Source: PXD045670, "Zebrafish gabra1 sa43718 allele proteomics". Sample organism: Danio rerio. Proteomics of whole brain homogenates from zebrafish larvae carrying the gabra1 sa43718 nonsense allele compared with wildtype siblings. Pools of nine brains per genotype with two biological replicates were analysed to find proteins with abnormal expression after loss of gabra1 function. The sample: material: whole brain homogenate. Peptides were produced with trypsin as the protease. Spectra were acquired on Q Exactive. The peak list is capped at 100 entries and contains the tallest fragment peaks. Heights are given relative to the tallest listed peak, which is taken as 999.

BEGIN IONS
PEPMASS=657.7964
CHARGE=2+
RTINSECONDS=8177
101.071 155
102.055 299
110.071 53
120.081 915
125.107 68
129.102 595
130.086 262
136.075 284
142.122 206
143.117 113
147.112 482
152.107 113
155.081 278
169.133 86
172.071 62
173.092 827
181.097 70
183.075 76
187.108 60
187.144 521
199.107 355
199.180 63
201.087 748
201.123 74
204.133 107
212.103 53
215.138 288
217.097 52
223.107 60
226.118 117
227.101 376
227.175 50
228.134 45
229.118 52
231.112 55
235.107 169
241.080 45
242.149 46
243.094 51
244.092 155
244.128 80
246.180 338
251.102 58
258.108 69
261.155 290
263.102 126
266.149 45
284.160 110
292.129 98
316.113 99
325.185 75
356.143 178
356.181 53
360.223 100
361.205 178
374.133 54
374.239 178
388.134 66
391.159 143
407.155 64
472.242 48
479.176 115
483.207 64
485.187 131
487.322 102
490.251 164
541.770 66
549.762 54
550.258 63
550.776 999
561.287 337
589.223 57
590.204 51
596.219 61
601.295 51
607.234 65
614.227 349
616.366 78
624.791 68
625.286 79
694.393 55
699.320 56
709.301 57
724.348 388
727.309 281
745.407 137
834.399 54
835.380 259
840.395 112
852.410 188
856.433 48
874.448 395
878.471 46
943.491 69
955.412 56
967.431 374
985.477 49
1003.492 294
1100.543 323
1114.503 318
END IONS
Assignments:
101.071: imm(Q)
102.055: imm(E)
120.081: imm(F)
129.102: y1-18
130.086: y1-17
136.075: imm(Y)
147.112: y1
173.092: a2
183.075: b2-18
201.087: b2
246.180: y2
316.113: internal AED
361.205: y3
391.159: internal FDQ
407.155: internal DQY
472.242: y4-18
479.176: internal YAED
490.251: y4
561.287: y5
724.348: y6
834.399: y7-18
835.380: y7-17
852.410: y7
967.431: y8
1114.503: y9
Possible sequences:
1. AEFDQYAEDVK (99%)
Molecular formula: C58H83N13O22
Mass error: +0.5 ppm
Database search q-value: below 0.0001
Protein: Acbd7 protein (acbd7, Q4V8S5)
Protein's organism: Danio rerio
Neutral mass: 1313.578 Da
Probably mixed in: LTPEEEEILNK [z=2] - b2 215.138, y2 261.155, y3 374.239, y4 487.322, y5 616.366, b6 699.320, y6 745.407, y7 874.448, y8 1003.492, y9 1100.543